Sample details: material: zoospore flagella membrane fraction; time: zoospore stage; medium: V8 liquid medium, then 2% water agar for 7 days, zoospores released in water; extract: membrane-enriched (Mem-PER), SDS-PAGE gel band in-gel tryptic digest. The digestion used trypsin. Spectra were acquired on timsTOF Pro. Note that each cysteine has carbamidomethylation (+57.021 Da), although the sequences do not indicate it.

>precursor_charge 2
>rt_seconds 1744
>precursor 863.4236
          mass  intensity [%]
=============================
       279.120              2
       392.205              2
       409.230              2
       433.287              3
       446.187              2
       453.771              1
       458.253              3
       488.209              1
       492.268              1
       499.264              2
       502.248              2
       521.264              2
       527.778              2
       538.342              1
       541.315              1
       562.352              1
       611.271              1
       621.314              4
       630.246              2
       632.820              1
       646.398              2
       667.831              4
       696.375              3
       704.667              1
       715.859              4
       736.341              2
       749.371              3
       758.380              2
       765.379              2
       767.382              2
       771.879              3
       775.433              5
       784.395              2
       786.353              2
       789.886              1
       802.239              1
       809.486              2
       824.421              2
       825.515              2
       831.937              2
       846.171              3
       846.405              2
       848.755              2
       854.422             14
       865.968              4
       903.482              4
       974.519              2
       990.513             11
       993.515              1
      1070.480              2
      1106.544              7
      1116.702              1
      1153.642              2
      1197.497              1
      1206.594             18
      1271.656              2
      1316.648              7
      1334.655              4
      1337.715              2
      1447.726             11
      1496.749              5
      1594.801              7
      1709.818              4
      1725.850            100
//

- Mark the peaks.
  903.48 [y8], 990.51 [y9], 1206.59 [y11], 1334.66 [y12], 667.83 [y12 2+], 1447.73 [y13], 1594.80 [y14], 279.12 [b2], 392.21 [b3], 621.31 [b5], 736.34 [b6], 1316.65 [y12-H2O], 715.86 [y13-NH3 2+], 502.25 [b4-H2O], 854.42 [p-H2O 2+], 1725.85 [p]

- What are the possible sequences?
  MFLQTDSEENVATLK
How sure: 0.99